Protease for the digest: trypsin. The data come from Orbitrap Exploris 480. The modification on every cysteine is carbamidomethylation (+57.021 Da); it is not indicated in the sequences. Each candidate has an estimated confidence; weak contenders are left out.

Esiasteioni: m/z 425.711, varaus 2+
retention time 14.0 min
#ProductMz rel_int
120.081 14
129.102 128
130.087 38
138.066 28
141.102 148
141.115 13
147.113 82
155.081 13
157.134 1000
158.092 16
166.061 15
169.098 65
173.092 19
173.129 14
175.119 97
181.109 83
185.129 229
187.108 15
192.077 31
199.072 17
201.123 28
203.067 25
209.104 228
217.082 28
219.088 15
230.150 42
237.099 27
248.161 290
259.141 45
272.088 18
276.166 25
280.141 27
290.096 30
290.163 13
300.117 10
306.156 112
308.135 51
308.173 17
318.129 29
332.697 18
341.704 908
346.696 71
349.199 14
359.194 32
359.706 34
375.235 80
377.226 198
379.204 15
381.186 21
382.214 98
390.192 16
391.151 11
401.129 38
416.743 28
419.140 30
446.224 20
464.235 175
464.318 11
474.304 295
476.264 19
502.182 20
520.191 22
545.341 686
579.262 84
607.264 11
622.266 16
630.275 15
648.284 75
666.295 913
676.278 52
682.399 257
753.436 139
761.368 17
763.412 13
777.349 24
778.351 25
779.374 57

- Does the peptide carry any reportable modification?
  The answer is no.

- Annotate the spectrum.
  147.113,y1 +K
248.161,y2 +T
464.235,y4 +SE
579.262,y5 +D
666.295,y6 +S
779.374,y7 +L
390.192,y7^2
185.129,b2 +AL
129.102,y1-H2O
130.087,y1-NH3
230.150,y2-H2O
359.194,y3-H2O
446.224,y4-H2O
648.284,y6-H2O
761.368,y7-H2O
381.186,y7-H2O^2
157.134,a2
173.129,internal-LS-CO
199.072,internal-SE-H2O
201.123,internal-LS
203.067,internal-SD
217.082,internal-SE
272.088,internal-SDS-H2O
290.096,internal-SDS
300.117,internal-SET-H2O
318.129,internal-SET
419.140,internal-SDSE

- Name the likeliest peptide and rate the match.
  ALSDSETK
Conf.: 99%

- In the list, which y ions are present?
  y1, y2, y4, y5, y6 and y7.